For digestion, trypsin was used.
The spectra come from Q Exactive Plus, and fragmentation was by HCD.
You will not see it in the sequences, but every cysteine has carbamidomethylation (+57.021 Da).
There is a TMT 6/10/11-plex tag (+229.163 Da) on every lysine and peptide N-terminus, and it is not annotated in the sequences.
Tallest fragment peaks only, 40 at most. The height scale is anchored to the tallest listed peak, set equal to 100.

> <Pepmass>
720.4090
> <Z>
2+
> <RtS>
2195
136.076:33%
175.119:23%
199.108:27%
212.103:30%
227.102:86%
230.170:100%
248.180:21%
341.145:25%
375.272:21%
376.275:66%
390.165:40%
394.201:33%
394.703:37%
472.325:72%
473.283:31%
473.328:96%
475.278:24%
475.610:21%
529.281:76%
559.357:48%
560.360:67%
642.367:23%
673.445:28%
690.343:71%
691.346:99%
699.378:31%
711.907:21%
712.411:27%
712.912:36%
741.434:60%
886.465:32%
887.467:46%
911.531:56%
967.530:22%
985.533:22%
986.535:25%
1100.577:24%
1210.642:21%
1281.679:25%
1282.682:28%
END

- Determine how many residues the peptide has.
  It contains 11 residues.

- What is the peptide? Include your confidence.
  PSDLVPELQGR
Certainty: high, 99%

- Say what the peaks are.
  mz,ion
175.119,y1
230.170,tag ion
473.283,y4
529.281,b3
642.367,b4
699.378,y6
741.434,b5
911.531,y8
967.530,b7

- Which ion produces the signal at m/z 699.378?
  It is y6 at m/z 699.378: the last 6 residues (PELQGR), charge 1+.

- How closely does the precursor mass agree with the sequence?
  Referenced to the computed m/z of 720.4064, the error is +3.6 ppm.

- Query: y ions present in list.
  y1, y4, y6 and y8.

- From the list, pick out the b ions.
  b3, b4, b5 and b7.